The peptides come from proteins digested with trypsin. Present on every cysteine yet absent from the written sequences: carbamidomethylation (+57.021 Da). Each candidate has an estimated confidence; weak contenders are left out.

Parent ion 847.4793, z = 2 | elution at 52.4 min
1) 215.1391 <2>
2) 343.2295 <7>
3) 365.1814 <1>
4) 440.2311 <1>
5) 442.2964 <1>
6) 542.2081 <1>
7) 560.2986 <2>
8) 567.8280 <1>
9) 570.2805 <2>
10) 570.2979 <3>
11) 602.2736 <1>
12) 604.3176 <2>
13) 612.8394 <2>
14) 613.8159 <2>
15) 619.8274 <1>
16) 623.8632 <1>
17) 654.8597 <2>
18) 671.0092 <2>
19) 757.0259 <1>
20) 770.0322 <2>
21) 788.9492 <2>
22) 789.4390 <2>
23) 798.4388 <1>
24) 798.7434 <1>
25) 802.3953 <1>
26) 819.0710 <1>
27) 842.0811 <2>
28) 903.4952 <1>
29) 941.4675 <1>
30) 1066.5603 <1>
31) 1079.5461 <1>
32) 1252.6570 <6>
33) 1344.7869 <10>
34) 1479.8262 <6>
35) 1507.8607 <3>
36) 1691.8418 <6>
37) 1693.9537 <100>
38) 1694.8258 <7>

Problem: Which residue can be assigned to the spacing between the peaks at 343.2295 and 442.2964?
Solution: A residue mass of 99.0684, that of valine (V), matches the observed gap of 99.0669.

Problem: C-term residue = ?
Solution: Residue: valine (V).

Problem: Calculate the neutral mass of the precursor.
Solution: 1692.944 Da, where the mass equals 2 times (m/z − 1.00728).

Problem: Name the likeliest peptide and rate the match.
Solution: VSYPINHITNIVKPV
Confidence: 99%

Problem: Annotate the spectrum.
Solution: 215.14 [y2]; 343.23 [y3]; 442.30 [y4]; 567.83 [y10++]; 1344.79 [y12]; 1507.86 [y13]; 560.30 [b5]; 570.30 [b10++]; 1252.66 [b11]; 1479.83 [b13]; 788.95 [b14++]; 789.44 [y14-NH3++]; 1693.95 [precursor]

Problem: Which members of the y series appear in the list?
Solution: y2, y3, y4, y10, y12 and y13.